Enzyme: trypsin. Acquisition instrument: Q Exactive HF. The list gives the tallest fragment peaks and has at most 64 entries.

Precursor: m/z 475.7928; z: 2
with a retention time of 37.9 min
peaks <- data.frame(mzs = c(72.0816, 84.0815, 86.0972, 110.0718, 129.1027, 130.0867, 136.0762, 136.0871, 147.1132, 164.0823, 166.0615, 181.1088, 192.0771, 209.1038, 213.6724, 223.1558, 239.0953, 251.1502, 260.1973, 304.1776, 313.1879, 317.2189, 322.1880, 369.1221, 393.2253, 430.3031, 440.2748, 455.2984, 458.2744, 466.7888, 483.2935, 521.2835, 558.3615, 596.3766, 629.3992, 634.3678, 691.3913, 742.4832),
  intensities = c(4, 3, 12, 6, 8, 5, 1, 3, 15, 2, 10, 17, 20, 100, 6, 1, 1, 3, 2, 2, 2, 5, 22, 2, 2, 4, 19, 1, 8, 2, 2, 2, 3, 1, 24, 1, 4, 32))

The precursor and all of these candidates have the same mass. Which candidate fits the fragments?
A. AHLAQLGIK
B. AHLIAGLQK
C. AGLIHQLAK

Answer: A

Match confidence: 99%
Assigned peaks: imm K-NH3 (84.0815) | imm L/I (86.0972) | imm H (110.0718) | y1-H2O (129.1027) | y1-NH3 (130.0867) | y1 (147.1132) | a2 (181.1088) | b2 (209.1038) | int HL-CO (223.1558) | int HL (251.1502) | y2 (260.1973) | b3-H2O (304.1776) | int LAQ (313.1879) | y3 (317.2189) | b3 (322.1880) | b4 (393.2253) | y4 (430.3031) | y8^2 (440.2748) | precursor-H2O^2 (466.7888) | b5 (521.2835) | y5 (558.3615) | y6 (629.3992) | b6 (634.3678) | b7 (691.3913) | y7 (742.4832)